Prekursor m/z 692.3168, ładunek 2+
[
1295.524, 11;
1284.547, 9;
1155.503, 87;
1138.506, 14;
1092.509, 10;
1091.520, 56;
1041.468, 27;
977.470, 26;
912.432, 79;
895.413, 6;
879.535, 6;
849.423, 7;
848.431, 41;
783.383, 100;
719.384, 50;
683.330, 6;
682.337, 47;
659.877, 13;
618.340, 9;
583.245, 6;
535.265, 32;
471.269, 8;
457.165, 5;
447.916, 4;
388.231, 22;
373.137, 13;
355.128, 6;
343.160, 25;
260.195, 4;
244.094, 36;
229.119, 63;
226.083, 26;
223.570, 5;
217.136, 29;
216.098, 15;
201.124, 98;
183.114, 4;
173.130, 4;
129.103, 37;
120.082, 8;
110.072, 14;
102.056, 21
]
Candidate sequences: {"VENEETFM(+15.99)NRV": 0.99}
PTMs: oxidation on M8
Elemental formula: C57H90N16O22S
Observed mass: 1382.619 Da
Residues whose order the peaks leave open: N9-V11
Peak annotations: y6 = 783.383, a2 = 201.124, y9 = 1155.503, y7 = 912.432, b2 = 229.119, y9-64 = 1091.520, y6-64 = 719.384, y5 = 682.337, y7-64 = 848.431, internal-EN = 244.094, y4 = 535.265, y8 = 1041.468, y8-64 = 977.470, internal-EN-18 = 226.083, b3 = 343.160, y3 = 388.231, immonium E = 102.056, internal-EN-28 = 216.098, internal-ENE = 373.137, y5-64 = 618.340, y10 = 1284.547, y4-64 = 471.269, immonium F = 120.082, b5-18 = 583.245, internal-ENE-18 = 355.128, y7-17 = 895.413

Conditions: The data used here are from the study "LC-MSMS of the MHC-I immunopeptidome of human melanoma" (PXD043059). The sample is from Homo sapiens. Protease: none. The instrument was orbitrap.